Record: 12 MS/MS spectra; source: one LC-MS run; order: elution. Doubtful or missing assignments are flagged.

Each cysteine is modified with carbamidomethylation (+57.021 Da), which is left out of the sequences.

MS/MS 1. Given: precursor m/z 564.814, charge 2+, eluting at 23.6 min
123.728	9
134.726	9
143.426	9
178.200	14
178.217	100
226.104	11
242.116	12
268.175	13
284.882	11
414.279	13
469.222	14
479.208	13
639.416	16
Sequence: SCK[GG]PKPIGK
Confidence: high, 90%
Elemental formula: C48H85N15O14S; Taxon: Homo sapiens; Residues whose order the peaks leave open: S1-K3, P4-K5, P6-K9
Fragment ions:
414.279: y4
639.416: y6

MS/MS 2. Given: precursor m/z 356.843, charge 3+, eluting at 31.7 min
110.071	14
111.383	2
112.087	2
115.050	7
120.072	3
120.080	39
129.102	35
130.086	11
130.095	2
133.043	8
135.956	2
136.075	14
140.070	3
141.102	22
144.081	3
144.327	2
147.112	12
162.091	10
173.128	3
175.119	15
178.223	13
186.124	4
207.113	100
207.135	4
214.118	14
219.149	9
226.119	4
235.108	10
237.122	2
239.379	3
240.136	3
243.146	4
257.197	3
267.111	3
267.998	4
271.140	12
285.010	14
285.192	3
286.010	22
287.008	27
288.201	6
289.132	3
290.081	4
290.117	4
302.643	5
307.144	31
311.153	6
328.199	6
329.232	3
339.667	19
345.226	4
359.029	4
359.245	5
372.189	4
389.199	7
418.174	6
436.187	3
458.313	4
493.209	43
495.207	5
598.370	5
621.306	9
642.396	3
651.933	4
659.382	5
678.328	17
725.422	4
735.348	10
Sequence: SFVK[GG]GECK
Confidence: very high, 99%
Elemental formula: C45H73N13O15S; Taxon: Homo sapiens; Residues whose order the peaks leave open: S1-F2
Fragment ions:
120.080: imm F
129.102: y1-H2O
130.086: y1-NH3
133.043: imm C(cam)
147.112: y1
207.113: a2
235.108: b2
289.132: y2-H2O
290.117: y2-NH3
307.144: y2
418.174: y3-H2O
436.187: y3
493.209: y4
735.348: y5

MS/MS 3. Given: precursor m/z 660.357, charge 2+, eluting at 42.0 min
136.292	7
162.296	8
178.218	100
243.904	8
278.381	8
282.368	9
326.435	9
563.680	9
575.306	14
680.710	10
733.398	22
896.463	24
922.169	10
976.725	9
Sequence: GIGPVYSSK[GG]AAR
Confidence: high, 90%
Elemental formula: C57H94N18O18; Taxon: Homo sapiens; Residues whose order the peaks leave open: G1-I2, G3-V5, S7-R12
Fragment ions:
575.306: y10^2
733.398: y6
896.463: y7

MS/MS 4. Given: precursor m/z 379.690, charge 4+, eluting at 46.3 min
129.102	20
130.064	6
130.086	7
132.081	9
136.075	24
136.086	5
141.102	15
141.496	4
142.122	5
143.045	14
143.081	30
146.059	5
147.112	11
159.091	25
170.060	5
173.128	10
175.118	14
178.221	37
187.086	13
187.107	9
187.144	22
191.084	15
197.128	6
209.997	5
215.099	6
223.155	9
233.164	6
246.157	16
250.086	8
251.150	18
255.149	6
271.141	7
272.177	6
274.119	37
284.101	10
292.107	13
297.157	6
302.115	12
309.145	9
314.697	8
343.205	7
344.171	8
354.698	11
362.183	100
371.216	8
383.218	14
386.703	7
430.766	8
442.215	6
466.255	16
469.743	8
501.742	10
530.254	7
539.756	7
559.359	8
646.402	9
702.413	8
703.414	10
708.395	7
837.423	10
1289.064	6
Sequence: VDWLTEK[GG]M[Oxidation]HAR
Confidence: very high, 99%
Elemental formula: C65H102N20O20S; Residues whose order the peaks leave open: V1-D2, W3-L4, T5-E6
Fragment ions:
159.091: imm W
175.118: y1
187.107: a2
215.099: b2
246.157: y2
354.698: y5-CH4SO^2
383.218: y3
386.703: y5^2
442.215: y6-H2O^2
466.255: y4-CH4SO
469.743: y7-CH4SO^2
501.742: y7^2
530.254: y4
708.395: y5-CH4SO

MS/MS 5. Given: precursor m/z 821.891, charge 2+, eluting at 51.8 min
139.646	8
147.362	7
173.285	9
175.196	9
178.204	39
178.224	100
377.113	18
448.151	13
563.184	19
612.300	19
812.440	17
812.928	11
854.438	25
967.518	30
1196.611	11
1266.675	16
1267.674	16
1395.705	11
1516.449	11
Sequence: SCEADILK[GG]NTSYK
Confidence: very high, 99%
Elemental formula: C68H111N19O26S; Taxon: Homo sapiens; Residues whose order the peaks leave open: S1-C2, N9-K13
Fragment ions:
377.113: b3
448.151: b4
563.184: b5
612.300: y5
854.438: y6
967.518: y7
1266.675: y10
1267.674: y10 isotope
1395.705: y11

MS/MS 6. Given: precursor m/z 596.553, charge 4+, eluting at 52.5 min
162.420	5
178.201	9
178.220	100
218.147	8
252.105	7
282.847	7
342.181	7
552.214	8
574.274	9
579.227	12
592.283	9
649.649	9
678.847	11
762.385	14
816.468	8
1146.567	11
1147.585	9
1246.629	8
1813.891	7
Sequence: KTCTTVAFTQVNSEDK[GG]GALAK
Confidence: high, 90%
Elemental formula: C100H167N29O36S; Taxon: Homo sapiens; Residues whose order the peaks leave open: K1-T5, V6-A7, F8-V11, N12-E14, D15-L19, A20-K21
Fragment ions:
218.147: y2
342.181: internal QVN
574.274: b5-H2O
592.283: b5
678.847: y12-NH3^2
762.385: b7
816.468: y7
1146.567: y10

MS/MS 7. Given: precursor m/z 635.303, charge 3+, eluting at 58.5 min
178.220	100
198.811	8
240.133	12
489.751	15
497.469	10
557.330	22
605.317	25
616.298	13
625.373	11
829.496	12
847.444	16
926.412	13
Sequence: [Gln->pyro-Glu]-QKLEEDAEMK[GG]SLEEK
Confidence: high, 90%
Elemental formula: C79H130N20O32S; Taxon: Homo sapiens; Residues whose order the peaks leave open: Q1-K2, L3-E8, S11-K15
Fragment ions:
240.133: b2
489.751: y7^2
605.317: y5
847.444: y6
926.412: b8

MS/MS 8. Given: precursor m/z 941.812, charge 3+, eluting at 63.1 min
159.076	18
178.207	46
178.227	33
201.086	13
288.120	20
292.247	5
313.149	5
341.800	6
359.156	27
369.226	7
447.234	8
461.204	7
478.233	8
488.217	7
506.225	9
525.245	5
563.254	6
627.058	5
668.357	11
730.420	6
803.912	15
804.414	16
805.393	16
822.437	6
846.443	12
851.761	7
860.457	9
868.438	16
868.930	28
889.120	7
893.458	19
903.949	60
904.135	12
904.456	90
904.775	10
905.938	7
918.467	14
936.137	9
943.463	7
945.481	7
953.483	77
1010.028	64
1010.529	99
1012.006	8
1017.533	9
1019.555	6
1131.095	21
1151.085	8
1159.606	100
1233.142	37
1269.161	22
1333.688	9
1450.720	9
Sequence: SAEAFGK[GG]IVAERPGTNSTGPAPMAPPR
Confidence: very high, 99%
Elemental formula: C121H195N37O39S; Taxon: Homo sapiens; Residues whose order the peaks leave open: S1-A2, P13-T18, G19-A21, P22-A24, P25-R27
Fragment ions:
159.076: b2
201.086: internal AE
288.120: b3
359.156: b4
369.226: y3
447.234: y9^2
478.233: a5
488.217: b5-H2O
506.225: b5
563.254: b6
668.357: y6
803.912: y16^2
804.414: y16^2 isotope
805.393: b7
868.438: y17^2
889.120: y25^3
893.458: y9
903.949: y18^2
904.456: y18^2 isotope
918.467: b8
936.137: precursor-NH3^3
953.483: y19^2
1010.028: y20^2
1010.529: y20^2 isotope
1017.533: b9
1131.095: y21^2
1151.085: y22-NH3^2
1159.606: y22^2
1233.142: y23^2
1450.720: y15

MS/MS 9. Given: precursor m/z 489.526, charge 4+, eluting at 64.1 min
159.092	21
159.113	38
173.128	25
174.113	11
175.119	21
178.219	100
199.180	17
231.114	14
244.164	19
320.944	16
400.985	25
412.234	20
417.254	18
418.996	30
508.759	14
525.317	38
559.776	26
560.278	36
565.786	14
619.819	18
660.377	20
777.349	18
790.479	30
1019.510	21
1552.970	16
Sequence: RGPTLIAVQSSWELK[GG]R
Confidence: high, 90%
Elemental formula: C86H143N27O25; Taxon: Homo sapiens; Residues whose order the peaks leave open: R1-T4, I6-Q9, S10-L14
Fragment ions:
159.092: imm W
175.119: y1
412.234: b4
417.254: y2
525.317: b5
565.786: y8-NH3^2
790.479: b8-H2O
1019.510: y7

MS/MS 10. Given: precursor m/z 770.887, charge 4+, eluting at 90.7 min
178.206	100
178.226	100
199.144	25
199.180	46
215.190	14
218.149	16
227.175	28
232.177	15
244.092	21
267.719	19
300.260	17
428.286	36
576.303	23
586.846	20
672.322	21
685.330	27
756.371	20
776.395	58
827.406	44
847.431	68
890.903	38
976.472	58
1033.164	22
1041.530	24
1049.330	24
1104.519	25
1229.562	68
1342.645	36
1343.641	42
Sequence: LLEGYLK[GG]EIGINEDQFQEACTSPLAK
Confidence: high, 90%
Elemental formula: C135H214N34O46S; Taxon: Homo sapiens; Residues whose order the peaks leave open: E3-Y5, L6-Q17, C20-S22, P23-L24, A25-K26
Fragment ions:
199.180: a2
218.149: y2
227.175: b2
428.286: y4
576.303: b5
776.395: y7
847.431: y8
976.472: y9
Probable co-eluting peptide: VVIGMDVAASEFFR, charge 2, m/z 770.89; its peaks: b2 199.144, y5 685.330, y6 756.371, y7 827.406, y11 1229.562, y12 1342.645

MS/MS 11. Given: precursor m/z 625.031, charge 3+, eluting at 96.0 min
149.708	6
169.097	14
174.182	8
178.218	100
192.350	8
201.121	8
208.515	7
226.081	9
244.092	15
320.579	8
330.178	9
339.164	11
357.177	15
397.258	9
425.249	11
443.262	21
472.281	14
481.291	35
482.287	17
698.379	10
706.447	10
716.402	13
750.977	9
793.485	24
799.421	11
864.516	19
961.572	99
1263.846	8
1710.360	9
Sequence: ENLLK[GG]SLPASLSFLVK
Confidence: high, 90%
Elemental formula: C86H145N21O25; Taxon: Homo sapiens; Residues whose order the peaks leave open: E1-N2, L4-S6, L11-K16
Fragment ions:
169.097: internal PA
201.121: internal SL
226.081: b2-H2O
244.092: b2
330.178: internal K[GG]S
339.164: b3-H2O
357.177: b3
425.249: internal LK[GG]S-H2O
443.262: internal LK[GG]S
472.281: y9-H2O^2
481.291: y9^2
706.447: y6
793.485: y7
799.421: b6
864.516: y8
961.572: y9

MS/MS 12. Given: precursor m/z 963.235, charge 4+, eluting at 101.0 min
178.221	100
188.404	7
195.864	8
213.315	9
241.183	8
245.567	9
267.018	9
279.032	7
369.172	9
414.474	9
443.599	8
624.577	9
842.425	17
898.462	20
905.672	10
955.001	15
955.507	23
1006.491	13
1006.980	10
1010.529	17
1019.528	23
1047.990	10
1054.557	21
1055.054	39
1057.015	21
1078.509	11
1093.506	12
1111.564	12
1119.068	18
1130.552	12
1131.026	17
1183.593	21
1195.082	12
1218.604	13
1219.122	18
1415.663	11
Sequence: [Gln->pyro-Glu]-QEVKEK[GG]EADFLAQEAQLLEELEASHITEQQLR
Confidence: very low, 30%
Runners-up: [Gln->pyro-Glu]-QEVK[GG]EKEADFLAQEAQLLEELEASHITEQQLR, very low, 30%; something unlisted, low, 40%
Fragment ions for the first candidate:
898.462: y15^2
955.001: y16^2
955.507: y16^2 isotope
1010.529: y17-NH3^2
1054.557: y18^2
1055.054: y18^2 isotope
1111.564: y9
1119.068: y19^2
1218.604: y21^2

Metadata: This sample is of Homo sapiens origin. Sample conditions: strain: HEK293T; material: cells; genotype: mysterin RING finger mutant (H4014N) overexpression; extract: K-ε-GG ubiquitin remnant peptide enrichment. Proteolysis was carried out with trypsin. How were the spectra acquired? On Orbitrap Fusion Lumos, using HCD.